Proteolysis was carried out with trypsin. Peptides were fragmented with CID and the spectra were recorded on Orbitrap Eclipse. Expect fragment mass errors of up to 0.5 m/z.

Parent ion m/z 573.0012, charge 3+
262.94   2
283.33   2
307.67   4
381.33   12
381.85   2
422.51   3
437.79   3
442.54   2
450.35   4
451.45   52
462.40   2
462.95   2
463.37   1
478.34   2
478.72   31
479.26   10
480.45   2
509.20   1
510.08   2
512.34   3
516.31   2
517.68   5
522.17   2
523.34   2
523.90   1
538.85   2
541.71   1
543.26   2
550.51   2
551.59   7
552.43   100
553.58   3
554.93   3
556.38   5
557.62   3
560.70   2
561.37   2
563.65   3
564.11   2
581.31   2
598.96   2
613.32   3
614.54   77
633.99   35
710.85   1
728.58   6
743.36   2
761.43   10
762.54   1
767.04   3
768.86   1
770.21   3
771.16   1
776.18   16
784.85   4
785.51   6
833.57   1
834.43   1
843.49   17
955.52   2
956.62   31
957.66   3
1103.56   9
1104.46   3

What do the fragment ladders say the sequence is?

At charge 3+, a precursor m/z of 573.0012 gives a neutral mass of 1715.982 Da.

The y ions, taken from the C-terminus, build up from water plus a proton (19.018):
y1 451.45: +432.43 = K(+304.21)
y2 614.54: +163.09 = Y
y3 761.43: +146.89 = F
From the last y ion to the whole peptide (MH+): 955.56 = a gap of unknown composition

Start at 1.007 (a proton) and follow the b series from the N-terminus:
b2 581.31: +580.30 = a gap that fits E + F, or E + M(+15.99), or L/I + Y, after taking off the terminal +304.21 (order open)
b3 728.58: +147.27 = F
b4 843.49: +114.91 = D
b5 956.62: +113.13 = L/I
b6 1103.56: +146.94 = F
From the end of the b ladder to the whole peptide (MH+, less water): 595.42 = a gap that fits K(+304.21) + Y (order open)

These steps get as far as [580.30]FDLFYK[TMTpro], leaving the gaps open. Leu and Ile weigh the same, so both are written L.

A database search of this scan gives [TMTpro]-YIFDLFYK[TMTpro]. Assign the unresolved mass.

Gap 580.30 -> [TMTpro]-YI (580.355)
Peptide mass: 1715.978 Da (calculated).

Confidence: 99%
Peak annotations: 381.33: y3++; 422.51: b4++; 437.79: y4++; 451.45: y1; 478.72: b5++; 552.43: b6++; 581.31: b2; 614.54: y2; 633.99: b7++; 728.58: b3; 761.43: y3; 762.54: y3 iso1; 843.49: b4; 956.62: b5; 957.66: b5 iso1; 1103.56: b6; 1104.46: b6 iso1